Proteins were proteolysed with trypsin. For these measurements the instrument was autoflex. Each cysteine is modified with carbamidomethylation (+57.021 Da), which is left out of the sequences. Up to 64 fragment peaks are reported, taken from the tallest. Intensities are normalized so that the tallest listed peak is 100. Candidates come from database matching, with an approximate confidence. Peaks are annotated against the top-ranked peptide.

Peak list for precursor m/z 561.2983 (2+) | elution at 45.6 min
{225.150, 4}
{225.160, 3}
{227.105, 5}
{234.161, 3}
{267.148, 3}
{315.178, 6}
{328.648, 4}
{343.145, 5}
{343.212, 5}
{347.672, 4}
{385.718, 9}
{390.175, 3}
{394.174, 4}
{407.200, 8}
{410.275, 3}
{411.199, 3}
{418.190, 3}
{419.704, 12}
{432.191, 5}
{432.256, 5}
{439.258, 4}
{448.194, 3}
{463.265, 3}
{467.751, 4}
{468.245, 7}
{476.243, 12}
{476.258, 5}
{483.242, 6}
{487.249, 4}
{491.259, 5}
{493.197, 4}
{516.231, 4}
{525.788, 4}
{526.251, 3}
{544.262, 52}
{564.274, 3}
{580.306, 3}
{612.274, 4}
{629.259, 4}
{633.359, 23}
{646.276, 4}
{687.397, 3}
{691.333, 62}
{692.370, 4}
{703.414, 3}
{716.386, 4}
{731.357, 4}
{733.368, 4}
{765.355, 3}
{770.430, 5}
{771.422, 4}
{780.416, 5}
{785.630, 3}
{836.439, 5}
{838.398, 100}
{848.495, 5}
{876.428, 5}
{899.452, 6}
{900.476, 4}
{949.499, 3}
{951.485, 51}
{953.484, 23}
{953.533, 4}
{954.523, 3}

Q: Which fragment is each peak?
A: {"y6": 838.398, "y5": 691.333, "y4": 544.262, "y7": 951.485, "y6^2+": 419.704, "y7^2+": 476.243, "y3": 407.200, "y8^2+": 525.788, "y4-18": 526.251, "y3-17": 390.175}

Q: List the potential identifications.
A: AVLFFHTMR (99%)

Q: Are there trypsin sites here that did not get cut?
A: The peptide contains none.

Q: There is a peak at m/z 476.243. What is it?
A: mz=476.243; ion=y7^2+; description=the last 7 residues (LFFHTMR), charge 2+

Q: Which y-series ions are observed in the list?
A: y3, y4, y5, y6, y7 and y8.